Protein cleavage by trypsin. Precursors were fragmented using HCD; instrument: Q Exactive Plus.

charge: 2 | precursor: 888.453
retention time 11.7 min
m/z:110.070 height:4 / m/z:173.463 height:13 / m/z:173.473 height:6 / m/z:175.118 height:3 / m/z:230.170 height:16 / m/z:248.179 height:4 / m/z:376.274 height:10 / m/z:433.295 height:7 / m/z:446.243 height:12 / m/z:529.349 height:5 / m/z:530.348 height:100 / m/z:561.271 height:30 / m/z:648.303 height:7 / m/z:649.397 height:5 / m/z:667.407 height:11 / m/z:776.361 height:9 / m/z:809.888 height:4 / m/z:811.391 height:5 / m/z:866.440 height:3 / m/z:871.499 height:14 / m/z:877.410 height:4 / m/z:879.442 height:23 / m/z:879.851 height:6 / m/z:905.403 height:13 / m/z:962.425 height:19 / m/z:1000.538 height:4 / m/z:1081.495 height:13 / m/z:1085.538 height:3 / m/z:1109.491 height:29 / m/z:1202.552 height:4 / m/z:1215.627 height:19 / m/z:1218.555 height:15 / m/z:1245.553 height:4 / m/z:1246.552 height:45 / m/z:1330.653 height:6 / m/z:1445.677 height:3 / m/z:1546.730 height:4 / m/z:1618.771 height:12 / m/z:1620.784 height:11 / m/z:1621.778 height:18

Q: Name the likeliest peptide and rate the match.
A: (tmt)-TDDSQEGFHPGK(tmt)
Estimated probability: 99%

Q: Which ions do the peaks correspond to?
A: 376.27 y1 | 433.30 y2 | 530.35 y3 | 667.41 y4 | 871.50 y6 | 1000.54 y7 | 1215.63 y9 | 1330.65 y10 | 1445.68 y11 | 446.24 b2 | 561.27 b3 | 648.30 b4 | 776.36 b5 | 905.40 b6 | 962.43 b7 | 1109.49 b8 | 1246.55 b9 | 649.40 y4-H2O | 877.41 a6 | 1081.50 a8 | 1218.56 a9 | 879.44 p-H2O 2+ | 110.07 H immonium | 230.17 whole tag

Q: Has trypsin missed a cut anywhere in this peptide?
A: No.

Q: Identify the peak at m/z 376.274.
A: Assignment for m/z 376.274: y1, i.e. the last residue (K), charge 1+.

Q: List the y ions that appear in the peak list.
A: y1, y2, y3, y4, y6, y7, y9, y10 and y11.

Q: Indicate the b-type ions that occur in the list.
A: b2, b3, b4, b5, b6, b7, b8 and b9.